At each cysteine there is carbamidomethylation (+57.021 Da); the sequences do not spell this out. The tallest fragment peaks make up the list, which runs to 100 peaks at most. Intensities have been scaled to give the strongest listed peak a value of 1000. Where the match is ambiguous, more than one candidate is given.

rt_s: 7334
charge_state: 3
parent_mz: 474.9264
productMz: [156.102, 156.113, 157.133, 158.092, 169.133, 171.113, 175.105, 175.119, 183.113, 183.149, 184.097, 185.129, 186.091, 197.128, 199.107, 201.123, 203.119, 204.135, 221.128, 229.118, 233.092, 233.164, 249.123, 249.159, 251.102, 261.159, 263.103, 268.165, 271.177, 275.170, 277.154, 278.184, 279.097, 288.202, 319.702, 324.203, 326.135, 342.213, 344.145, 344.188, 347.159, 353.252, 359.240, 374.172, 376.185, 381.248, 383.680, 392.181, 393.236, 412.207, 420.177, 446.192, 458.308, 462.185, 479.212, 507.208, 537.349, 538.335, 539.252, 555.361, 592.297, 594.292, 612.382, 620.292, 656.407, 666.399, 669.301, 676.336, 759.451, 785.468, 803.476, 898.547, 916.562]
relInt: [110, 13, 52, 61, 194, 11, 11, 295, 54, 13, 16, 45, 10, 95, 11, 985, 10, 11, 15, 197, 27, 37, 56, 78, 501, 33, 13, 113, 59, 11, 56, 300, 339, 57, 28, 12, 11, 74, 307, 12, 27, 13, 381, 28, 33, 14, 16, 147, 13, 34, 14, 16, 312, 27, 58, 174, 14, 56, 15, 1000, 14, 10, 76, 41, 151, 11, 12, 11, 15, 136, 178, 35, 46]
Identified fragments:
175.119  y1+ +R
288.202  y2+ +L
359.240  y3+ +A
458.308  y4+ +V
555.361  y5+ +P
278.184  y5++
656.407  y6+ +T
803.476  y7+ +F
916.562  y8+ +L
229.118  b2+ +DI
344.145  b3+ +D
507.208  b4+ +Y
620.292  b5+ +L
158.092  y1-NH3+
271.177  y2-NH3+
342.213  y3-NH3+
538.335  y5-NH3+
319.702  y6-H2O++
785.468  y7-H2O+
393.236  y7-H2O++
898.547  y8-H2O+
326.135  b3-H2O+
201.123  a2+
479.212  a4+
592.297  a5+
157.133  internal AL-CO
169.133  internal PV-CO
171.113  internal VA
185.129  internal AL
197.128  internal PV
199.107  internal TP
221.128  internal FT-CO
233.164  internal LF-CO
249.123  internal FT
249.159  internal YL-CO
251.102  internal DY-CO
261.159  internal LF
268.165  internal PVA
277.154  internal YL
279.097  internal DY
381.248  internal PVAL
392.181  internal IDY
539.252  internal DYLF
Leading candidate: DIDYLFTPVALR
Conf.: 99%
Modified residues: none
Chemical formula: C67H103N15O19
Calculated monoisotopic mass: 1421.7555 Da
Explained intensity: 91%
Bond coverage: 10 of 11
Source protein: AsmA family protein (SPO0945, Q5LUV7)
Taxon: Ruegeria pomeroyi
Stretches of unproven order: D1-I2

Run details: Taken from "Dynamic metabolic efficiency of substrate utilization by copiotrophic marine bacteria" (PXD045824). The study covers Alteromonas macleodii and Ruegeria pomeroyi DSS-3. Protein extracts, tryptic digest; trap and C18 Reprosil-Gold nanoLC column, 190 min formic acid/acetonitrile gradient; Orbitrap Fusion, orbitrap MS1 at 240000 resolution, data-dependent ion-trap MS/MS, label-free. Experimental condition: strain: DSS-3; material: cells; medium: glucose + acetate. Proteins were cut into peptides with trypsin. Mass spectrometer used: Orbitrap Fusion.